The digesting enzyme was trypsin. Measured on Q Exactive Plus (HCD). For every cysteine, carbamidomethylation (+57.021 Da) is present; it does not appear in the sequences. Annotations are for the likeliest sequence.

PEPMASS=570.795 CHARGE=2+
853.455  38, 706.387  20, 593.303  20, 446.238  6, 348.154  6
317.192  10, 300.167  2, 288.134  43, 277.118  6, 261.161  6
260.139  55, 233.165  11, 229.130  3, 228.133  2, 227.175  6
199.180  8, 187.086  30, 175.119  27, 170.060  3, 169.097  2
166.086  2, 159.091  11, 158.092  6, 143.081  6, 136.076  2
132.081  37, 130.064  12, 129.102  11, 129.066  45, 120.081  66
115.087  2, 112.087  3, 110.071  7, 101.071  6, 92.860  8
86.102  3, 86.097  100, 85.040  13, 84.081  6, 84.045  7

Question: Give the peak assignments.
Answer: imm(E-H2O) (84.045), imm(L/I) (86.097), imm(R-NH3) (112.087), int. AA-CO (115.087), imm(F) (120.081), int. AA (143.081), y1-NH3 (158.092), imm(W) (159.091), y1 (175.119), y2-NH3 (229.130), int. FL-CO (233.165), a2 (260.139), int. FL (261.161), int. FE (277.118), b2 (288.134), y3-NH3 (300.167), y3 (317.192), int. FEA (348.154), y4 (446.238), y5 (593.303), y6 (706.387), y7 (853.455)

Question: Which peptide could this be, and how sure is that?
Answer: TWFLFEAAR (0.99)

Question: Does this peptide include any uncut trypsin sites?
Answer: None were missed.

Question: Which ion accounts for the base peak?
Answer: The peak at m/z 86.097 belongs to imm(L/I), i.e. the immonium ion of leucine or isoleucine.

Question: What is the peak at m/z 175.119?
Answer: m/z 175.119 = y1; the last residue (R), charge 1+.

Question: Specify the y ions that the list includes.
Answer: y1, y3, y4, y5, y6 and y7.